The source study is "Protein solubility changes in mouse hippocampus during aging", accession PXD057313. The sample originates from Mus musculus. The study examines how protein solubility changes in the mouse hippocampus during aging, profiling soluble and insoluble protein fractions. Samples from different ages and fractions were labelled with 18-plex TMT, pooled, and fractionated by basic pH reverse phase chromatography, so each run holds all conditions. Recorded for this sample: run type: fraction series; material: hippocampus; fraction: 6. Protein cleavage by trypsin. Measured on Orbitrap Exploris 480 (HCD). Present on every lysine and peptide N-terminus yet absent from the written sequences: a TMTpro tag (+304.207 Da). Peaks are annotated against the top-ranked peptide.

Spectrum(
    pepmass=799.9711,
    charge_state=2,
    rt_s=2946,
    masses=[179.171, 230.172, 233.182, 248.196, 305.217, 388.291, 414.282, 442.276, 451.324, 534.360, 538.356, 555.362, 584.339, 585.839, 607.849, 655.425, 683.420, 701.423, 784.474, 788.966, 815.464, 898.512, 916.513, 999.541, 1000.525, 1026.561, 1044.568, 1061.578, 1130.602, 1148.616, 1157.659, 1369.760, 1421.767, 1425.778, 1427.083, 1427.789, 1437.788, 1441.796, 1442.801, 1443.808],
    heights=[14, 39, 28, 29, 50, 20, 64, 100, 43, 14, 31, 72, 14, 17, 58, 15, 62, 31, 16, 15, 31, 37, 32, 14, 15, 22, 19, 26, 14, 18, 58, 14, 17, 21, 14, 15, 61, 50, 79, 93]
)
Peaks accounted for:
tag ion 305.217
a1 414.282
b1 442.276
y1 451.324
y2 538.356
b2 555.362
a3 655.425
b3 683.420
y3 701.423
b4 784.474
y4 815.464
b5 898.512
y5 916.513
y6-18 1026.561
y6 1044.568
b6 1061.578
b7-18 1130.602
b7 1148.616
y7 1157.659
Putative IDs:
#1 HLQTNYSK (prob. 0.99)
Theoretical neutral mass: 1597.9073 Da; Precursor mass error: +12.7 ppm; Share of listed intensity explained: 54%; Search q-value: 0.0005; Organism: Mus musculus; Order not fixed by the main ion series: none